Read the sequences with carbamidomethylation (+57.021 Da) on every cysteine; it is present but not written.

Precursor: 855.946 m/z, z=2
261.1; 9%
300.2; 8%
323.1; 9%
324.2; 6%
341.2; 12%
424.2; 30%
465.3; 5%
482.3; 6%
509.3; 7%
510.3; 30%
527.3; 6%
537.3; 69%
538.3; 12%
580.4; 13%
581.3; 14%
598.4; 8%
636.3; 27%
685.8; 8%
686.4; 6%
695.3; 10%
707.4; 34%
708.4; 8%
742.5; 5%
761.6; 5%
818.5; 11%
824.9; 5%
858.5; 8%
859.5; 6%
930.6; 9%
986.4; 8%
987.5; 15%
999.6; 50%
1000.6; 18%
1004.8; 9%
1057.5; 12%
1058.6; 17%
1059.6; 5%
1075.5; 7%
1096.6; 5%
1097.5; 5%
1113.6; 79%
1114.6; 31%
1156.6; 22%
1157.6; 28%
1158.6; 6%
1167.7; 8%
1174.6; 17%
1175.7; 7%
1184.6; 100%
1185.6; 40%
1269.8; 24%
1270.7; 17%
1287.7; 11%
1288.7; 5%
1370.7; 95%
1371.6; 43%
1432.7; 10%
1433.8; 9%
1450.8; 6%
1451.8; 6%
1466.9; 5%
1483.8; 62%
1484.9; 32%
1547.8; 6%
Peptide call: QVIWANYEAVLYNK, 99%
Modifications: none; Chemical formula: C81H119N19O22; Explained intensity: 91%; Bond coverage: 10 of 13; Source protein: Oligopeptidase F (pepF, Q600D5); Position in protein: 459-472; Measured neutral mass: 1709.877 Da; Residues the ladder does not order: Q1-V2, Y7-E8, N13-K14
Explained peaks:
261.1 → y2
323.1 → b3-H2O
341.2 → b3
424.2 → y3
509.3 → b4-H2O
510.3 → b4-NH3
527.3 → b4
537.3 → y4
538.3 → y4 isotope
580.4 → b5-H2O
581.3 → b5-NH3
598.4 → b5
636.3 → y5
685.8 → y11 2+
695.3 → b6-NH3
707.4 → y6
708.4 → y6 isotope
742.5 → y12 2+
858.5 → b7-NH3
986.4 → b8-H2O
987.5 → b8-NH3
999.6 → y8
1000.6 → y8 isotope
1057.5 → b9-H2O
1058.6 → b9-NH3
1059.6 → b9-NH3 isotope
1075.5 → b9
1096.6 → y9-NH3
1113.6 → y9
1114.6 → y9 isotope
1156.6 → b10-H2O
1157.6 → b10-NH3
1158.6 → b10-NH3 isotope
1174.6 → b10
1175.7 → b10 isotope
1184.6 → y10
1185.6 → y10 isotope
1269.8 → b11-H2O
1287.7 → b11
1288.7 → b11 isotope
1370.7 → y11
1371.6 → y11 isotope
1432.7 → b12-H2O
1433.8 → b12-H2O isotope
1450.8 → b12
1451.8 → b12 isotope
1483.8 → y12
1484.9 → y12 isotope
1547.8 → b13-NH3

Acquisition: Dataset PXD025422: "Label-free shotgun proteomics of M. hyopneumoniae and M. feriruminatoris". Organisms in this study: Mesomycoplasma hyopneumoniae 232 and Mycoplasma feriruminatoris. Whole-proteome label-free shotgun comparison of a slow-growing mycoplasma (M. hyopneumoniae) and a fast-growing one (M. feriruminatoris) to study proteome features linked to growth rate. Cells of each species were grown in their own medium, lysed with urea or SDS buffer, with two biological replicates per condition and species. Conditions of this sample: strain: 232; material: cells; medium: Hayflick medium without glucose with 0.5% sodium pyruvate; time: 48 h growth. For digestion, trypsin was used. Instrument: LTQ Orbitrap Velos, CID. Expect fragment mass errors of up to 0.5 m/z.